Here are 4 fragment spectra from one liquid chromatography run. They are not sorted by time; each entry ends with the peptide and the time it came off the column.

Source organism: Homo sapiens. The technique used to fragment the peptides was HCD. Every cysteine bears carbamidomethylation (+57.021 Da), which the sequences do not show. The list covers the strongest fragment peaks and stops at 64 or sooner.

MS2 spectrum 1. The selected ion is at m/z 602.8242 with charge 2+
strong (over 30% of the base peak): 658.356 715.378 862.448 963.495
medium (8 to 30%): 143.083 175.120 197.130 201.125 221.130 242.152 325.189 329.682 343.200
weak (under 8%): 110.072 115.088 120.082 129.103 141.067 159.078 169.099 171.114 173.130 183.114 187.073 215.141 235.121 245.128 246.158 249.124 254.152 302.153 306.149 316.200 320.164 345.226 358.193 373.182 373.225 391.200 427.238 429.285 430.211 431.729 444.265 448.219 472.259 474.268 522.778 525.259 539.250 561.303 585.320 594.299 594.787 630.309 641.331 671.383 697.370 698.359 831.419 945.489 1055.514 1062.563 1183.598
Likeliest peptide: AAVTFGPSQ[Deamidated]VAR
How sure: 0.99
Fragment matches: {"115.088": "a2", "120.082": "Imm-F", "143.083": "b2", "171.114": "AV internal", "173.130": "VT-CO internal", "175.120": "y1", "183.114": "VT-H2O internal", "201.125": "VT internal", "221.130": "TF-CO internal", "242.152": "b3", "246.158": "y2", "249.124": "TF internal", "302.153": "FGP internal", "306.149": "TFG internal", "325.189": "b4-H2O", "329.682": "y6^2", "343.200": "b4", "345.226": "y3", "358.193": "y7^2", "431.729": "y8^2", "472.259": "b5-H2O", "474.268": "y4", "522.778": "y10-H2O^2", "561.303": "y5", "641.331": "y6-NH3", "658.356": "y6", "697.370": "y7-H2O", "698.359": "y7-NH3", "715.378": "y7", "862.448": "y8", "945.489": "y9-H2O", "963.495": "y9", "1062.563": "y10"}
Recorded at 33.0 min

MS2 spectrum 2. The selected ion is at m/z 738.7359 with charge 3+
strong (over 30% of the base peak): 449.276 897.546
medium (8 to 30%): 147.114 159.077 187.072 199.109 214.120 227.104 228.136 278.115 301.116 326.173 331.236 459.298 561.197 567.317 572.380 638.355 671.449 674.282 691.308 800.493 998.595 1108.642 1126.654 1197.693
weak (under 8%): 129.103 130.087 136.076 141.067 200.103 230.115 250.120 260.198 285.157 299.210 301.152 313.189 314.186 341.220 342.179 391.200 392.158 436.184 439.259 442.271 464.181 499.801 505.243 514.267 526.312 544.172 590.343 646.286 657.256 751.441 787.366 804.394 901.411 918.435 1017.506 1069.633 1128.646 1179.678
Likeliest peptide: GENYNLLGGVAGATPEVLQALK
How sure: 0.99
Fragment matches: {"129.103": "y1-H2O", "130.087": "y1-NH3", "136.076": "Imm-Y", "147.114": "y1", "159.077": "a2", "187.072": "b2", "199.109": "TP internal", "200.103": "QA internal", "214.120": "GGV internal", "227.104": "PE internal", "228.136": "NL internal", "230.115": "GAT internal", "250.120": "NY-CO internal", "260.198": "y2", "278.115": "NY internal", "285.157": "GGVA internal", "301.116": "b3", "301.152": "AGAT internal", "313.189": "LQA internal", "326.173": "PEV internal", "331.236": "y3", "341.220": "NLL internal", "391.200": "YNL internal", "392.158": "NYN internal", "436.184": "a4", "439.259": "PEVL internal", "442.271": "y4-NH3", "449.276": "y8^2", "459.298": "y4", "464.181": "b4", "499.801": "y9^2", "505.243": "NYNL internal", "526.312": "y10-H2O^2", "561.197": "b5-NH3", "567.317": "PEVLQ internal", "572.380": "y5", "590.343": "y12-H2O^2", "638.355": "PEVLQA internal", "671.449": "y6", "674.282": "b6-NH3", "691.308": "b6", "787.366": "b7-NH3", "800.493": "y7", "804.394": "b7", "897.546": "y8", "901.411": "b9-NH3", "918.435": "b9", "998.595": "y9", "1017.506": "b10", "1069.633": "y10", "1108.642": "y11-H2O", "1126.654": "y11", "1179.678": "y12-H2O", "1197.693": "y12"}
Recorded at 56.4 min

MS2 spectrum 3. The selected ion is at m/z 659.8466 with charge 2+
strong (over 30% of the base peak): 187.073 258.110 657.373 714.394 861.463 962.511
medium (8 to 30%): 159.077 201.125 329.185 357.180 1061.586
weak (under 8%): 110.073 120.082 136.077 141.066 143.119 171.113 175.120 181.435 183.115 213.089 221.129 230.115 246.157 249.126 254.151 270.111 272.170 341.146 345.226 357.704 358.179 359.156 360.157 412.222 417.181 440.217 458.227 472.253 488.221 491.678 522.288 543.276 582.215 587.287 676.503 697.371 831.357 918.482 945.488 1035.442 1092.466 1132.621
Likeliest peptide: DAAVTFGPSQVAR
How sure: 0.99
Fragment matches: {"120.082": "Imm-F", "143.119": "AV-CO internal", "159.077": "a2", "171.113": "AV internal", "175.120": "y1", "183.115": "VT-H2O internal", "187.073": "b2", "201.125": "VT internal", "221.129": "TF-CO internal", "230.115": "a3", "246.157": "y2", "249.126": "TF internal", "258.110": "b3", "329.185": "a4", "345.226": "y3", "357.180": "b4", "357.704": "y7^2", "412.222": "PSQV internal", "440.217": "b5-H2O", "458.227": "b5", "522.288": "y10-H2O^2", "587.287": "b6-H2O", "657.373": "y6", "697.371": "y7-NH3", "714.394": "y7", "861.463": "y8", "945.488": "y9-NH3", "962.511": "y9", "1061.586": "y10", "1132.621": "y11"}
Recorded at 33.5 min

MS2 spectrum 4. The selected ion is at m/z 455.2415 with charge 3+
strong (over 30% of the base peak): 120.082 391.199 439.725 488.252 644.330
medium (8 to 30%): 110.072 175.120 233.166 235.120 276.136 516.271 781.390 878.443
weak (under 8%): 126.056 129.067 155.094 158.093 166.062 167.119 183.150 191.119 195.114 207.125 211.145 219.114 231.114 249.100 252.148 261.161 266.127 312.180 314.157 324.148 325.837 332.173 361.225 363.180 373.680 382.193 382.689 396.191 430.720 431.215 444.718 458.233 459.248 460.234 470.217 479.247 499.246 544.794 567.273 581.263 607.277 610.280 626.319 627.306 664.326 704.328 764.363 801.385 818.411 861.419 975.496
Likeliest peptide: GAFLPPHQGFHR
How sure: 0.99
Fragment matches: {"110.072": "Imm-H", "120.082": "Imm-F", "129.067": "b2", "158.093": "y1-NH3", "167.119": "PP-CO internal", "175.120": "y1", "183.150": "LP-CO internal", "191.119": "AF-CO internal", "195.114": "PP internal", "207.125": "PH-CO internal", "211.145": "LP internal", "219.114": "AF internal", "233.166": "FL-CO internal", "235.120": "PH internal", "261.161": "FL internal", "266.127": "HQ internal", "276.136": "b3", "312.180": "y2", "314.157": "y5-NH3^2", "332.173": "PPH internal", "363.180": "PHQ internal", "382.689": "y6-NH3^2", "391.199": "y6^2", "431.215": "y7-NH3^2", "439.725": "y7^2", "459.248": "y3", "460.234": "PPHQ internal", "470.217": "HQGF internal", "488.252": "y8^2", "499.246": "y4-NH3", "516.271": "y4", "544.794": "y9^2", "567.273": "PHQGF internal", "627.306": "y5-NH3", "644.330": "y5", "664.326": "PPHQGF internal", "704.328": "PHQGFH internal", "764.363": "y6-NH3", "781.390": "y6", "861.419": "y7-NH3", "878.443": "y7", "975.496": "y8"}
Recorded at 42.8 min